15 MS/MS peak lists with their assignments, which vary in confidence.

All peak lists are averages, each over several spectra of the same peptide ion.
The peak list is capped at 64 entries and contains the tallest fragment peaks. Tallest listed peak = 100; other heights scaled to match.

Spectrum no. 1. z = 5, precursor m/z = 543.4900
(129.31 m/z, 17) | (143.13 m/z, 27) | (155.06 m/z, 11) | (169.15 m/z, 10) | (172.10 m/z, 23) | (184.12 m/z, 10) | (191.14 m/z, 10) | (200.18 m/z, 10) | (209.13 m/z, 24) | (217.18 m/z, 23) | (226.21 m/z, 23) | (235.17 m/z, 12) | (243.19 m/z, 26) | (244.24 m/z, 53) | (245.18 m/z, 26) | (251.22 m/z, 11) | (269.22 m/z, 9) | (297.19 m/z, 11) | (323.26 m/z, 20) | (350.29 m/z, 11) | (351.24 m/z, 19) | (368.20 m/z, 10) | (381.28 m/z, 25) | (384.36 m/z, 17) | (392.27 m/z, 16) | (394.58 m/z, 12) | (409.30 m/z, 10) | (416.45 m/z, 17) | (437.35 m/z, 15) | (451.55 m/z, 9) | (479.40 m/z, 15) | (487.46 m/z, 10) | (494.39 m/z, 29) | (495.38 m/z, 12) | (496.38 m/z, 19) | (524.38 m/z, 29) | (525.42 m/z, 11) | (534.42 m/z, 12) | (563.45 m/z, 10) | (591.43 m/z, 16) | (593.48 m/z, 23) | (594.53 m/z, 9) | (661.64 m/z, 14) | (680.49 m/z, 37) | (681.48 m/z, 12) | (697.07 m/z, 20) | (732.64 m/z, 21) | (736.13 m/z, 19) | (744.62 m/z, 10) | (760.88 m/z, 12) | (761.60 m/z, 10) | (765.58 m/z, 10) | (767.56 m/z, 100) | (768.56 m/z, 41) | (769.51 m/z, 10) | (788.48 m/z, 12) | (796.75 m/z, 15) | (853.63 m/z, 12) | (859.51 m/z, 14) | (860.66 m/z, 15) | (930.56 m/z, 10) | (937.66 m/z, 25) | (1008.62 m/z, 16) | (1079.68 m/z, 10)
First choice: NGAAAADGHKPGPVPFFAAGISSVLHPK
Est. probability: 99%
Competing matches: nothing close
Bonds covered: 12 of 27
Peak annotations:
ion	m/z
b2	172.10
y3^2	191.14
b3-NH3 or y2-H2O	226.21
b3	243.19
y2	244.24
b4-NH3 or y5^2	297.19
b5-NH3	368.20
y3	381.28
y7^2	384.36
y4	494.39
y4+i	495.38
b12^2 or y15^3	524.38
y5	593.48
y5+i	594.53
y6	680.49
y6+i	681.48
b16^2	744.62
y7	767.56
y7+i	768.56
b18^2 or y17-H2O^2	853.63
y9	937.66
y10	1008.62
y11	1079.68

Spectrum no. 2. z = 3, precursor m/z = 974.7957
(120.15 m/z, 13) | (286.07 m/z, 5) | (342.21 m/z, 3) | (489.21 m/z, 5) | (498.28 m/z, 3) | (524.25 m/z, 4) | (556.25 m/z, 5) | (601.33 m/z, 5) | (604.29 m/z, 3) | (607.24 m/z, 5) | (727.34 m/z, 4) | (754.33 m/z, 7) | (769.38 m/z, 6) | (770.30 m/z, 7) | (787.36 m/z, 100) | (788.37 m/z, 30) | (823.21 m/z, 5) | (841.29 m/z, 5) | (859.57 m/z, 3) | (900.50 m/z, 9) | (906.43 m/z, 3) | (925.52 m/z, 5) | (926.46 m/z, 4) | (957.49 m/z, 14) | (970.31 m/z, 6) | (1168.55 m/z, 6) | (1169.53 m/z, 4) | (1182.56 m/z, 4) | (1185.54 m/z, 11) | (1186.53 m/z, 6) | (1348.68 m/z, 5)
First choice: LM[+15.9949]FAQFSELVNDYYNNGLPSNLSGGR
Est. probability: 90%
Competing matches: nothing close
Bonds covered: 11 of 25
Peak annotations:
ion	m/z
F immonium	120.15
y5	489.21
b5	607.24
b6	754.33
y8-H2O	769.38
y8-NH3	770.30
y8	787.36
y8+i	788.37
b7	841.29
y9	900.50
y10	957.49
b8	970.31
y12-NH3	1168.55
y12-NH3+i	1169.53
b10	1182.56
y12	1185.54
y12+i	1186.53
y13	1348.68

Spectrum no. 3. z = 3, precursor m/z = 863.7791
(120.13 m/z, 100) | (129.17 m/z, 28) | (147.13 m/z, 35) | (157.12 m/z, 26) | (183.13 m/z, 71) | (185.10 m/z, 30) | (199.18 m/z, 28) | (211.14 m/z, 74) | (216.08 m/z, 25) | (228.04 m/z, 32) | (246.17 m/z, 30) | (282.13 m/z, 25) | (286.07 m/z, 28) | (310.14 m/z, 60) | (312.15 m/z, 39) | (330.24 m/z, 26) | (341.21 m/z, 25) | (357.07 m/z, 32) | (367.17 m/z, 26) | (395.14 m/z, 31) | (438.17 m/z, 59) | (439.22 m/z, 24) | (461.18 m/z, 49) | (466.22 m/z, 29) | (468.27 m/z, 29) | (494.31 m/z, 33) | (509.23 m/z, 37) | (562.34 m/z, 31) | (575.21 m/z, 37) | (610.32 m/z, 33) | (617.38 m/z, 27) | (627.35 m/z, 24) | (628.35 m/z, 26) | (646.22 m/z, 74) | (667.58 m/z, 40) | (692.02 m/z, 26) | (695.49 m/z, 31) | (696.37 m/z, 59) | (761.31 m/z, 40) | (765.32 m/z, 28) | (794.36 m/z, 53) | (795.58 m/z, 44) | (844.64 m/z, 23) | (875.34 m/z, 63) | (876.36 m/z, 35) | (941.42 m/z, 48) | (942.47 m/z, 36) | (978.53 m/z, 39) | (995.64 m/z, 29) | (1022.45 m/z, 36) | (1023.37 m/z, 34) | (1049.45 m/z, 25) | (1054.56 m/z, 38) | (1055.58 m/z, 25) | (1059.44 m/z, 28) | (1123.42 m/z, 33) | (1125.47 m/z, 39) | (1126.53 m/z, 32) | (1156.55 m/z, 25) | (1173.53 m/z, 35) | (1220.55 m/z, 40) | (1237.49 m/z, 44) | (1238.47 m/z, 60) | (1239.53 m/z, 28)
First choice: LAPLVQAGLDFLLN[+0.9840]TM[+15.9949]NDANSQVK
Est. probability: 55%
Competing matches: LAPLVQ[+0.9840]AGLDFLLNTM[+15.9949]NDANSQVK 35%
The fragments leave the site open.
Peak annotations (first sequence):
ion	m/z
F immonium	120.13
y1	147.13
a2	157.12
b2	185.10
y2	246.17
b3	282.13
a4	367.17
b4	395.14
y8^2	438.17
y4	461.18
a5	466.22
b5	494.31
y10^2	562.34
y5	575.21
y6-H2O	628.35
y6	646.22
y7	761.31
y8	875.34
y8+i	876.36
b10	978.53
y9	1022.45
y10	1123.42
b11	1125.47
b11+i	1126.53
y11	1238.47
y11+i	1239.53

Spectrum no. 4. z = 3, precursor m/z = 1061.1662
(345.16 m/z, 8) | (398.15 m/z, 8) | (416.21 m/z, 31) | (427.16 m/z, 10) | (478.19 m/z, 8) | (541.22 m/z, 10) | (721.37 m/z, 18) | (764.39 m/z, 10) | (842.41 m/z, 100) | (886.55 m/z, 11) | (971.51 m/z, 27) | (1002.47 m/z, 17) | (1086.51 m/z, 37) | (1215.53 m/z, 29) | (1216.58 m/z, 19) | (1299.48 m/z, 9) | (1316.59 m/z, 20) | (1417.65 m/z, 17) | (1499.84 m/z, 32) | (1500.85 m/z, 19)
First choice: LIVGPQLSDGSYNDGTM[+15.9949]TTEDEPTLDQLR
Est. probability: 90%
Competing matches: nothing close
Bonds covered: 8 of 28
Peak annotations:
ion	m/z
y3-H2O	398.15
y3	416.21
b7	721.37
y7	842.41
y8	971.51
y9	1086.51
y10	1215.53
y10+i	1216.58
y11-NH3	1299.48
y11	1316.59
y12	1417.65

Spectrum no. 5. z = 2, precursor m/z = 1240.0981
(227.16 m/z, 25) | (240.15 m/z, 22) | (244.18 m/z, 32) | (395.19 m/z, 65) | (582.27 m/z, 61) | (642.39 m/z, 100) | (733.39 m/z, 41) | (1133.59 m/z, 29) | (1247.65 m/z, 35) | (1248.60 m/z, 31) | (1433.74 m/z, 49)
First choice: QVLADASTFIWNTFDQPSPADR
Est. probability: 60%
Competing matches: nothing close
Peak annotations:
ion	m/z
b4-NH3	395.19
y6	642.39
y10	1133.59
y11	1247.65
y11+i	1248.60
y12	1433.74

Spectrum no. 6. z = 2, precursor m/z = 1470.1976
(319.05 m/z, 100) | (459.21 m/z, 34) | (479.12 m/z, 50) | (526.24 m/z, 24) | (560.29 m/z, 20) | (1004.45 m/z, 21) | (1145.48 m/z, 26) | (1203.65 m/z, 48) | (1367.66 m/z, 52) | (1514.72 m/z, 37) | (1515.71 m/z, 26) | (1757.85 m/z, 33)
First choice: LM[+15.9949]FAQFSELVNEFYNN[+0.9840]GLTSNLAGSR
Est. probability: 40%
Competing matches: LM[+15.9949]FAQFSELVNEFYNNGLTSN[+0.9840]LAGSR 10%; LM[+15.9949]FAQFSELVNEFYN[+0.9840]NGLTSNLAGSR 10%
The fragments leave the site open.
Peak annotations (first sequence):
ion	m/z
y3	319.05
b4	479.12
y13	1367.66
y14	1514.72
y14+i	1515.71
y16	1757.85

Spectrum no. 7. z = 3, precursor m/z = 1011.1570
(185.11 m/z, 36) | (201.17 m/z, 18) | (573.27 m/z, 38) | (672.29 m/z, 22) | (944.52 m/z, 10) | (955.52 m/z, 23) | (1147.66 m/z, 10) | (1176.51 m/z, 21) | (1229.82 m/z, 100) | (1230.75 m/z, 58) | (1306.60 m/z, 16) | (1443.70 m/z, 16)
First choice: M[+15.9949]PSQIVSDTQESGVIHEEVPN[+0.9840]PPVEAPK
Est. probability: 55%
Competing matches: nothing close
Peak annotations:
ion	m/z
b5	573.27
b6	672.29
b21^2	1147.66
y23^2	1229.82
y12	1306.60
y13	1443.70

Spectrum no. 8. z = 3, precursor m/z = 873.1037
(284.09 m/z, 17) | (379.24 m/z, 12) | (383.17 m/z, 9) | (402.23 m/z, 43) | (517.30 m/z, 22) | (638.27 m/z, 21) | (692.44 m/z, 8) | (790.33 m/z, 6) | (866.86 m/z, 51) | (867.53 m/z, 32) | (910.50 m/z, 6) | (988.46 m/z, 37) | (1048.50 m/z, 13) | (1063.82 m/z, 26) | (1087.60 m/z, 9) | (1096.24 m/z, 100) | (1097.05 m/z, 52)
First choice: Q[+0.9840]PLSPPALSGDLGTFM[+15.9949]AWVDDVRK
Est. probability: 55%
Competing matches: nothing close
Peak annotations:
ion	m/z
y3	402.23
y4	517.30
b7 or y11^2	692.44
y8	988.46
y20^2	1096.24

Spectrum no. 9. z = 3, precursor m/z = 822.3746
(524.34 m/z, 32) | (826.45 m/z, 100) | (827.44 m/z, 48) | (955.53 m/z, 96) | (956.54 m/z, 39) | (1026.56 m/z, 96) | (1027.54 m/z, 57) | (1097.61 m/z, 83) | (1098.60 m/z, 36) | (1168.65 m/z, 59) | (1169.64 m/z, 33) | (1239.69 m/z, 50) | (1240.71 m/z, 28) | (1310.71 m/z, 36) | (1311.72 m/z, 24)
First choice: LTSDS[+79.9663]PTHVHAAAAAESSQYVSR
Est. probability: 55%
Competing matches: LTS[+79.9663]DSPTHVHAAAAAESSQYVSR 20%; LT[+79.9663]SDSPTHVHAAAAAESSQYVSR 10%
The fragments leave the site open.
Peak annotations (first sequence):
ion	m/z
y4	524.34
y7	826.45
y7+i	827.44
y8	955.53
y8+i	956.54
y9	1026.56
y9+i	1027.54
y10	1097.61
y10+i	1098.60
y11	1168.65
y11+i	1169.64
y12	1239.69
y12+i	1240.71
y13	1310.71
y13+i	1311.72

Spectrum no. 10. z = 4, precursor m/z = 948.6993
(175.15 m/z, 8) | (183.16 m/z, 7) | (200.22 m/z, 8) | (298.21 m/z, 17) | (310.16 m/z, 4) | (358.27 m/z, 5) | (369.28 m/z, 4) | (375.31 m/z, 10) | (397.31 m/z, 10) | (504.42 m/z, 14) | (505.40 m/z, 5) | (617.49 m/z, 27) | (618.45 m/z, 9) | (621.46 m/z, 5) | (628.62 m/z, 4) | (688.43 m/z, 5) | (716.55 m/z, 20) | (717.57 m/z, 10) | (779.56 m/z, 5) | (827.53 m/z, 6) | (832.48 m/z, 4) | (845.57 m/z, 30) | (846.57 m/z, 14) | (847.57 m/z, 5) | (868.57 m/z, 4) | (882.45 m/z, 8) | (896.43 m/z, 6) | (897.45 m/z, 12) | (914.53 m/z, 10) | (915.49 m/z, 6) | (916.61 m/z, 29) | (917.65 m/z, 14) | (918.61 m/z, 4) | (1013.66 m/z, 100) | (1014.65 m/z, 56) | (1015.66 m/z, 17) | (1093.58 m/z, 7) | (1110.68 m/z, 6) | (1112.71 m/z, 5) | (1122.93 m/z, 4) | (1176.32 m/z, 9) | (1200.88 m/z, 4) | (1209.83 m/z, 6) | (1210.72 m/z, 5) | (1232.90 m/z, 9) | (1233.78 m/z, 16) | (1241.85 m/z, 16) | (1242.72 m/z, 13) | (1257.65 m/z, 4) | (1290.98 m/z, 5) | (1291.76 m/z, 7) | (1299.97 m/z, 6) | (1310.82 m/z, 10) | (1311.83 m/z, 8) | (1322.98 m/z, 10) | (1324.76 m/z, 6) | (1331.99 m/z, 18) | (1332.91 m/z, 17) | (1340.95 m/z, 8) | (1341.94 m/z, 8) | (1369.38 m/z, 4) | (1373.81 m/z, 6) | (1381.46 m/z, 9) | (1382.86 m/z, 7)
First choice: QVM[+15.9949]EAMHAPVYFETYEVHGDMPTVPAEVIESIR
Est. probability: 55%
Competing matches: QVMEAM[+15.9949]HAPVYFETYEVHGDMPTVPAEVIESIR 35%
The fragments leave the site open.
Peak annotations (first sequence):
ion	m/z
y1	175.15
a2	200.22
y3 or b3	375.31
y4	504.42
y4+i	505.40
y5	617.49
y5+i	618.45
b6-H2O	688.43
y6	716.55
y6+i	717.57
y7-H2O	827.53
y7	845.57
y7+i	846.57
b8-H2O	896.43
b8-NH3	897.45
b8	914.53
b8+i	915.49
y8	916.61
y8+i	917.65
y9	1013.66
y9+i	1014.65
b10-NH3	1093.58
b10	1110.68
y10	1112.71
b20^2	1176.32
b21-H2O^2	1232.90
b21^2	1241.85
y12	1310.82
y12+i	1311.83
b23^2	1340.95
y23^2	1341.94
b24-H2O^2	1381.46

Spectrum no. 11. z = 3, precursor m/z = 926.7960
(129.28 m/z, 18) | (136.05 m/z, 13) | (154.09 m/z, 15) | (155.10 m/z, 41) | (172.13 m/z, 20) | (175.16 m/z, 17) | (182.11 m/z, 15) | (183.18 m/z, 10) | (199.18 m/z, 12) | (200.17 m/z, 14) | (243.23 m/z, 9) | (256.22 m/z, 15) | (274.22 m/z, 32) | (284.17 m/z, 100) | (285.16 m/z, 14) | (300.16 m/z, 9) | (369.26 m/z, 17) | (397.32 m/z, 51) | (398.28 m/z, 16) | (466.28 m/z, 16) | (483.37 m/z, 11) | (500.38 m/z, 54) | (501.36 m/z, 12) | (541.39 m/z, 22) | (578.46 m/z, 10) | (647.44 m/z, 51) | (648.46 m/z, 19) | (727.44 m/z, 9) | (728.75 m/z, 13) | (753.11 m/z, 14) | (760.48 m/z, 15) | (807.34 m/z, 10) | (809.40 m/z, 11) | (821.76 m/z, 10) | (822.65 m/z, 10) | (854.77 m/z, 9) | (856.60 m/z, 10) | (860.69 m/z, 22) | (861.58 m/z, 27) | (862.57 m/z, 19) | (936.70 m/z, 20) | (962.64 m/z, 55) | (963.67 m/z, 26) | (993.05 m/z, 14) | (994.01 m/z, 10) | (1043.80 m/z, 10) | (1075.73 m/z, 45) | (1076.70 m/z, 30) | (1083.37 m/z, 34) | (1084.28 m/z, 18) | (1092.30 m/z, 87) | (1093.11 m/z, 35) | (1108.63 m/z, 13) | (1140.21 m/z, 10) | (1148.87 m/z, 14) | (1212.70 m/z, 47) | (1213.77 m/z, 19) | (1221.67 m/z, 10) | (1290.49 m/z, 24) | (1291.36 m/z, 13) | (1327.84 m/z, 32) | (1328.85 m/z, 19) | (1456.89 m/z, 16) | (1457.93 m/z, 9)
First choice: QAPGELPTLNDWEN[+0.9840]HLTTIFPEVR
Est. probability: 95%
Competing matches: nothing close
Bonds covered: 18 of 23
Peak annotations:
ion	m/z
a2	172.13
y1	175.16
b2-H2O	182.11
b2	200.17
y2-H2O	256.22
y2	274.22
b5-NH3	466.28
b5 or y4-NH3	483.37
y4	500.38
y4+i	501.36
b6-H2O	578.46
y5	647.44
y5+i	648.46
y18^3 or y12^2	728.75
y6	760.48
y20^3	809.40
y22^3	860.69
y7	861.58
y7+i	862.57
y15^2	936.70
y8	962.64
y8+i	963.67
y16^2	993.05
y17^2	1043.80
y9	1075.73
y9+i	1076.70
y18^2	1092.30
a11	1108.63
y19^2	1148.87
y10	1212.70
y10+i	1213.77
y22^2	1290.49
y11	1327.84
y11+i	1328.85
y12	1456.89
y12+i	1457.93

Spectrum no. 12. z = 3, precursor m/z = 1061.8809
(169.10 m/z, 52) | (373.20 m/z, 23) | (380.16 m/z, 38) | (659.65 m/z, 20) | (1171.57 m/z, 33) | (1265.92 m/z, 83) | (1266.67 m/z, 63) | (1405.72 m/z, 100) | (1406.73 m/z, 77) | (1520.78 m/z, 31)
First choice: NGGPVDITNALNN[+0.9840]GLLVDPHDQNAIADALLK
Est. probability: 30%
Competing matches: N[+0.9840]GGPVDITNALNNGLLVDPHDQNAIADALLK 15%; NGGPVDITN[+0.9840]ALNNGLLVDPHDQNAIADALLK 5%; NGGPVDITNALN[+0.9840]NGLLVDPHDQNAIADALLK 5%
The fragments leave the site open.
Peak annotations (first sequence):
ion	m/z
y3	373.20
y11	1171.57
y24^2	1265.92
y13	1405.72
y13+i	1406.73
y14	1520.78

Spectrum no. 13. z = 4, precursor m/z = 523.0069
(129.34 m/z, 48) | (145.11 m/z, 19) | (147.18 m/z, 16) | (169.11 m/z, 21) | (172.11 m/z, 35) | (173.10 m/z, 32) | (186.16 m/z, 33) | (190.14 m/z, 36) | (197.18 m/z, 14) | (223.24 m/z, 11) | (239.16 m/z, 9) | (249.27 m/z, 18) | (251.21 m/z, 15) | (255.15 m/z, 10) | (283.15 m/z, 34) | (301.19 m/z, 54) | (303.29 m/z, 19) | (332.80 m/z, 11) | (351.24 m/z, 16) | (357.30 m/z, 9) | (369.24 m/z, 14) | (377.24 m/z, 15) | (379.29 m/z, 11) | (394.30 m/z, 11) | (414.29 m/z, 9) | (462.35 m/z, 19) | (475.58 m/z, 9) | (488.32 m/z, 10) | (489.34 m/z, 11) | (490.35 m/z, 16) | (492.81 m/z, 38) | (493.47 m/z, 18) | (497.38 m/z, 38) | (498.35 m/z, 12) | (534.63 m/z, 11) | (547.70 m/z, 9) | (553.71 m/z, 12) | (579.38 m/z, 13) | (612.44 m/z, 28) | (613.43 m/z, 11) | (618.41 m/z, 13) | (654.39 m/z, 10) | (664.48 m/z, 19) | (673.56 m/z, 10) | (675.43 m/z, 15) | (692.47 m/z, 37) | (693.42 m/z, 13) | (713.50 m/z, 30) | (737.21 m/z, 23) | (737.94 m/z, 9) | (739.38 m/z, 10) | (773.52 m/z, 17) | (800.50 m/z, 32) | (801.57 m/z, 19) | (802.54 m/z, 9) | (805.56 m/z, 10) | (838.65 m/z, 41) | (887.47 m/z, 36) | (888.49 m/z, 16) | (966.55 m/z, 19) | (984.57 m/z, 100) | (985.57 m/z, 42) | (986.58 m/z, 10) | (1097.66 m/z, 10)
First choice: N[+0.9840]GQLGQQQHLPSSTDGHGVK
Est. probability: 85%
Competing matches: NGQ[+0.9840]LGQQQHLPSSTDGHGVK 15%
The fragments leave the site open.
Bonds covered: 11 of 19
Peak annotations (first sequence):
ion	m/z
a2	145.11
y1	147.18
y5^2	249.27
b3-H2O	283.15
b3	301.19
y3	303.29
y7^2	357.30
b4	414.29
y10^2	492.81
y5	497.38
y5+i	498.35
y6	612.44
y6+i	613.43
y7	713.50
b14^2	739.38
y8	800.50
y8+i	801.57
y16^2	838.65
y9	887.47
y9+i	888.49
y10-H2O	966.55
y10	984.57
y10+i	985.57
y11	1097.66

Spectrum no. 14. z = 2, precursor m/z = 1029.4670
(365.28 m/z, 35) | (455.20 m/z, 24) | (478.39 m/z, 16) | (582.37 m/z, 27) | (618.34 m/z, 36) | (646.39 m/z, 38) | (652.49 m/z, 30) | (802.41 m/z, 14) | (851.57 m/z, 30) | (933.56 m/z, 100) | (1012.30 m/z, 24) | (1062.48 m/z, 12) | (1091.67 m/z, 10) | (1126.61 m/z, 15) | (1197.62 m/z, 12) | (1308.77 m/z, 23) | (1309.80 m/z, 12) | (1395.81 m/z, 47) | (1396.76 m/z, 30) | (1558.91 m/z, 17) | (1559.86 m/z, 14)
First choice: QSM[+15.9949]HYSSLQEAQSSLSMK
Est. probability: 90%
Competing matches: nothing close
Bonds covered: 7 of 17
Peak annotations:
ion	m/z
y3	365.28
y4	478.39
b5-NH3	646.39
y6	652.49
y8	851.57
b8-NH3	933.56
y10-NH3	1091.67
y12	1308.77
y12+i	1309.80
y13	1395.81
y13+i	1396.76
y14	1558.91
y14+i	1559.86

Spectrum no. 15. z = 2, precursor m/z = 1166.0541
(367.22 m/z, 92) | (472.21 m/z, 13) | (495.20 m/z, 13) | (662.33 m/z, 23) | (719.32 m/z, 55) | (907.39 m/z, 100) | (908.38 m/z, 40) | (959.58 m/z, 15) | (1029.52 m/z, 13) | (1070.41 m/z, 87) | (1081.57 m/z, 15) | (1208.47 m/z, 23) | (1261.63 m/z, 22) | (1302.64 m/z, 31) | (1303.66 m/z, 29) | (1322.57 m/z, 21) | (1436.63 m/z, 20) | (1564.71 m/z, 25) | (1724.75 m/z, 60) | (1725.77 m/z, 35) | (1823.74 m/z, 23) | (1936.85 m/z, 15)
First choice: LPAILVC[+57.0215]ENNHYGMGTAEWR
Est. probability: 90%
Competing matches: nothing close
Bonds covered: 8 of 19
Peak annotations:
ion	m/z
a4	367.22
y3-H2O	472.21
y5	662.33
y6	719.32
y8	907.39
y8+i	908.38
y9	1070.41
b11	1261.63
y13	1564.71
y14	1724.75
y14+i	1725.77
y15	1823.74
y16	1936.85

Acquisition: Biological source: Zea mays. Fragmentation by HCD. Fragment masses are of low resolution, good to about 0.5 m/z.